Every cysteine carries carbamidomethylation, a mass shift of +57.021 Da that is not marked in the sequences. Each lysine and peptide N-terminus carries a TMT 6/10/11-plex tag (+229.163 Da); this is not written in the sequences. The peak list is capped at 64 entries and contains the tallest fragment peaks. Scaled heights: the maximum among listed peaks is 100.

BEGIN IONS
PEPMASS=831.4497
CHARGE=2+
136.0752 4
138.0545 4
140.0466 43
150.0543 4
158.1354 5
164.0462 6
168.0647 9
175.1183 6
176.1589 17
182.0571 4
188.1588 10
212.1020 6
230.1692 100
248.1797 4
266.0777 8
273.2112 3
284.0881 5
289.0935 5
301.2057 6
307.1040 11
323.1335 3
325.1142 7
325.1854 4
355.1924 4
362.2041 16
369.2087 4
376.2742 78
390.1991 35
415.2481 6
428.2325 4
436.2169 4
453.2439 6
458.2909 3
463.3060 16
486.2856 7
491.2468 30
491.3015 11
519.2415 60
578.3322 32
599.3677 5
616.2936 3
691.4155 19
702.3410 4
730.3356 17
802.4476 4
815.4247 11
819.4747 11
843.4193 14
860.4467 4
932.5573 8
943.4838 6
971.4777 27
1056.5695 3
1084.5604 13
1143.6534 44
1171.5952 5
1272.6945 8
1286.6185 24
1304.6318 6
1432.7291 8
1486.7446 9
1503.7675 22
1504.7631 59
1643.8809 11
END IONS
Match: CEPNLQISDK
Match probability: 0.99
Lower-ranked matches: none in contention
Modified residues: only the fixed ones
Molecular formula: C65[13C]8H122N16[15N]2O23S
Calculated mass: 1660.8860 Da
Precursor mass error: -0.7 ppm
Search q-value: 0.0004
Source protein: Integrin alpha-2 domain-containing protein (NEMVEDRAFT_v1g238305, A7RHH6)
Protein's organism: Nematostella vectensis
Identified fragments: y1 at 376.2742 | y2 at 491.3015 | y3 at 578.3322 | y4 at 691.4155 | y5 at 819.4747 | y6 at 932.5573 | y8 at 1143.6534 | y9 at 1272.6945 | b1 at 390.1991 | b2 at 519.2415 | b3 at 616.2936 | b4 at 730.3356 | b5 at 843.4193 | b6 at 971.4777 | b7 at 1084.5604 | b8 at 1171.5952 | b9 at 1286.6185 | y5-NH3 at 802.4476 | a1 at 362.2041 | a2 at 491.2468 | a4 at 702.3410 | a5 at 815.4247 | a6 at 943.4838 | a7 at 1056.5695 | int(PN) at 212.1020 | int(PNL) at 325.1854 | int(PNLQ) at 453.2439 | whole tag at 230.1692

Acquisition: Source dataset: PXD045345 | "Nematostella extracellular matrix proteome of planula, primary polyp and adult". The sample under study is from Nematostella vectensis. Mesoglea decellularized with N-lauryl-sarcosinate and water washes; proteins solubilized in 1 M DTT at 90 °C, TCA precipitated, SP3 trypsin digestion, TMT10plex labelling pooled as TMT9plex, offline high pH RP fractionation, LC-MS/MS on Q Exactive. Sample details: material: decellularized mesoglea (extracellular matrix). Cleavage enzyme: trypsin. Analysis was carried out on Q Exactive.